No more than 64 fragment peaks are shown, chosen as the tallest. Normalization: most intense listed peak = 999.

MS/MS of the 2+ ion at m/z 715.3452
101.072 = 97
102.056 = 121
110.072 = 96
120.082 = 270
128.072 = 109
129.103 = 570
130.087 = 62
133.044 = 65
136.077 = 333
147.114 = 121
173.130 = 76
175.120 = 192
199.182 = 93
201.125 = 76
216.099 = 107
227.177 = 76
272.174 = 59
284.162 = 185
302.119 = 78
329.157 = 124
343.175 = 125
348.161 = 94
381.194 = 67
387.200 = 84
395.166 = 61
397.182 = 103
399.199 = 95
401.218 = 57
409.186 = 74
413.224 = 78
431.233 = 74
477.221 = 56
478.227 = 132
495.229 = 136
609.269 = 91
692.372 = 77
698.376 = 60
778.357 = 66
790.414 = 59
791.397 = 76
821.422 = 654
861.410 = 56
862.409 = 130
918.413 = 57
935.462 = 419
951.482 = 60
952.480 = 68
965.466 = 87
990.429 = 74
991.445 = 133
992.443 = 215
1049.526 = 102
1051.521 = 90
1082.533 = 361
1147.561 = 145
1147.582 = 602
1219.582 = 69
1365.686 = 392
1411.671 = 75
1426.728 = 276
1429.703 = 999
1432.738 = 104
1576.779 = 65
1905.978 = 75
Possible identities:
* M(ox)K(lac)FNPFVTSDR	0.75
Peak labels: 120.08 (imm. F), 175.12 (y1+), 284.16 (b2-CH4SO+), 348.16 (b2+), 431.23 (b3-CH4SO+), 477.22 (b3-H2O+), 478.23 (y4+), 495.23 (b3+), 609.27 (b4+), 821.42 (y7+), 935.46 (y8+), 1082.53 (y9+)

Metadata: Species listed for the study: Homo sapiens and Mus musculus. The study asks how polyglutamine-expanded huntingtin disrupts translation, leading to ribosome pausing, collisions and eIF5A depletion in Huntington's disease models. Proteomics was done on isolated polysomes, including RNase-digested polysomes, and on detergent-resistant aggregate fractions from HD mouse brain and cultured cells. Sample details: method: HCD, Orbitrap MS/MS peak list (MaxQuant). For digestion, trypsin was used. Peaks come from MaxQuant's processed lists, in which most multiply charged fragments are given as 1+.